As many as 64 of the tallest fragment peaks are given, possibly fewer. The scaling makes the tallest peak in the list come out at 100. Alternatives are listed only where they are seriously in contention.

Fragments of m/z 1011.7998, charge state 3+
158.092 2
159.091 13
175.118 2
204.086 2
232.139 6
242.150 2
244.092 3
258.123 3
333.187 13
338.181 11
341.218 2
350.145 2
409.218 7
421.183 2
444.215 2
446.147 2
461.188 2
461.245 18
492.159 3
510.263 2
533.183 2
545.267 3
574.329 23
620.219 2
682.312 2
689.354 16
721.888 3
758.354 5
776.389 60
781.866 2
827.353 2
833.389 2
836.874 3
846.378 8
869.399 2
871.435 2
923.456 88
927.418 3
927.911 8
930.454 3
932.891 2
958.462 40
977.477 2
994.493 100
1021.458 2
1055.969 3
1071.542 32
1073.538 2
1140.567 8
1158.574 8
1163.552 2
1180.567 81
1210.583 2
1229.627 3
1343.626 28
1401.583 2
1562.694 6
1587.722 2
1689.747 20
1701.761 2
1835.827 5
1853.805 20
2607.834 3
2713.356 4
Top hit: SLHATGDYLLSSSDDQYWAFSDIQTGR
Certainty: near certain, 99%
Other candidates: n/a
Molecular formula: C133H193N35O47
Calculated monoisotopic mass: 3032.3788 Da
Error: -0.4 ppm
Share of listed intensity explained: 86%
Measured neutral mass: 3032.378 Da
Termini: one end was not made by the enzyme
Stretches of unproven order: S1-H3, G6-D7, Y8-L9
Ion assignments:
y1 +R: 175.12
y2 +G: 232.14
y3 +T: 333.19
y4 +Q: 461.25
y5 +I: 574.33
y6 +D: 689.35
y7 +S: 776.39
y8 +F: 923.46
y9 +A: 994.49
y10 +W: 1180.57
y11 +Y: 1343.63
y14 +DDQ: 1701.76
b3 +SLH: 338.18
b4 +A: 409.22
b5 +T: 510.26
b7 +GD: 682.31
b9 +YL: 958.46
b10 +L: 1071.54
b11 +S: 1158.57
b15: 1562.69
b17 +QY: 1853.81
b17 2+: 927.42
b19 2+ +WA: 1055.97
y1-NH3: 158.09
y4-NH3: 444.22
y9-NH3: 977.48
y10-NH3: 1163.55
b11-H2O: 1140.57
b16-H2O 2+: 836.87
int. IQ: 242.15
int. DQ: 244.09
int. WA: 258.12
int. YWA: 421.18
int. SDDQ: 446.15
imm W: 159.09

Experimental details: Sample organism: Homo sapiens. The sample: strain: HCT116; material: cells; treatment: doxorubicin and biotin; dose: doxorubicin 1 µM; biotin 50 µM; time: 24 h; medium: McCoy's 5A with dialyzed FBS; extract: streptavidin enrichment of biotinylated proteins. Cleavage enzyme: trypsin. Run on Q Exactive. Fragment m/z values are singly charged equivalents where a charge could be assigned, and as recorded otherwise.